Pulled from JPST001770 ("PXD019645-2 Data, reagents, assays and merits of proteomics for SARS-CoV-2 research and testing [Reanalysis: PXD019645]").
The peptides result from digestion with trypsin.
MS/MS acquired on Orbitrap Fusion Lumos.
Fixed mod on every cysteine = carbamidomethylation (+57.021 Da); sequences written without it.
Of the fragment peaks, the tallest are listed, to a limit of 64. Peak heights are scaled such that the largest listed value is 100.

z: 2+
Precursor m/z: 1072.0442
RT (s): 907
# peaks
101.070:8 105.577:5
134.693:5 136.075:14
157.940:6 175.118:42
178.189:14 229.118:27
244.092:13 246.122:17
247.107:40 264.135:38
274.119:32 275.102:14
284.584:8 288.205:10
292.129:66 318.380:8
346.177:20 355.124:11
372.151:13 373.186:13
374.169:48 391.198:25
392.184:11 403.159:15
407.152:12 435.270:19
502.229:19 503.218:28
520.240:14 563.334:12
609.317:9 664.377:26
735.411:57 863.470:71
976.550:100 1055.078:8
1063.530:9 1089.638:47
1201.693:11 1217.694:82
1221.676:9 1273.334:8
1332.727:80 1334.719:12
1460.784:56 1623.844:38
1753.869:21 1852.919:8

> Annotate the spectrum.
175.118 is y1, 288.205 is y2, 435.270 is y3, 563.334 is y4, 664.377 is y5, 735.411 is y6, 863.470 is y7, 976.550 is y8, 1089.638 is y9, 1217.694 is y10, 1332.727 is y11, 1460.784 is y12, 1623.844 is y13, 292.129 is b2, 391.198 is b3, 520.240 is b4, 274.119 is b2-H2O, 275.102 is b2-NH3, 373.186 is b3-H2O, 374.169 is b3-NH3, 502.229 is b4-H2O, 503.218 is b4-NH3, 101.070 is a1, 264.135 is a2, 1063.530 is prec-NH3^2, 229.118 is int VE, 244.092 is int QD, 372.151 is int QDQ, 392.184 is int YVE, 407.152 is int YQD, 136.075 is imm. Y

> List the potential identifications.
* QYVEYQDQILQATQFIR	0.99

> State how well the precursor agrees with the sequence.
Compared with the calculated m/z (1072.0446), the error amounts to -0.3 ppm.

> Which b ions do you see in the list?
b2, b3 and b4.

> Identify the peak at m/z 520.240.
The peak at m/z 520.240 is assigned to b4, which represents the first 4 residues (QYVE), charge 1+.